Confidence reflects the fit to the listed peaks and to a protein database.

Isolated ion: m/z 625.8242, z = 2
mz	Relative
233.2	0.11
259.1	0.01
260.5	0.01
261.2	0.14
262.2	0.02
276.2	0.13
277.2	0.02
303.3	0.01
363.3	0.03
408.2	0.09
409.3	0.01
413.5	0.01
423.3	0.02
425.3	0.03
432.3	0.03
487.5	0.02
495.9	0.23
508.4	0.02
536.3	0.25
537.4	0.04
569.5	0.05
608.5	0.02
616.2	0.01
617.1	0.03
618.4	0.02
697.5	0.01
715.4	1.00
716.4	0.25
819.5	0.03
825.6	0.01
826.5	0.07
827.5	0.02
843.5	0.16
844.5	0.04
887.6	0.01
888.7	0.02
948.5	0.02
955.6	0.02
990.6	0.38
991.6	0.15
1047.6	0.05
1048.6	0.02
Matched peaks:
- 432.3: y4
- 618.4: y6 +GE
- 715.4: y7 +P
- 843.5: y8 +Q
- 990.6: y9 +F
- 495.9: y9 2+
- 569.5: y10 2+ +F
- 261.2: b2 +LF
- 408.2: b3 +F
- 536.3: b4 +Q
- 819.5: b7 +PGE
- 948.5: b8 +E
- 1047.6: b9 +V
- 826.5: y8-NH3
- 233.2: a2
- 508.4: a4
- 617.1: precursor-H2O 2+
- 409.3: b3 13C
- 537.4: b4 13C
- 716.4: y7 13C
- 827.5: y8-NH3 13C
- 844.5: y8 13C
- 991.6: y9 13C
- 1048.6: b9 13C
Top hit: LFFQPGEEVGK
ID confidence: 99%
Mods: none; Molecular formula: C59H87N13O17; Theoretical neutral mass: 1249.6343 Da; Precursor mass error: -0.4 ppm; Share of listed intensity explained: 89%; Bonds covered: 8 of 10; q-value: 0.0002; Protein match: Peptidase, M20D family (CD630_10860, Q18AU1); Stretches of unproven order: G6-E7, G10-K11

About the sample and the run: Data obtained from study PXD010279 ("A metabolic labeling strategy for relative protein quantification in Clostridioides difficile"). Sample from Clostridioides difficile 630. Proteolysis: trypsin. Spectra were recorded on LTQ Orbitrap Velos using CID fragmentation. MS2 resolution: low (0.5 m/z tolerance).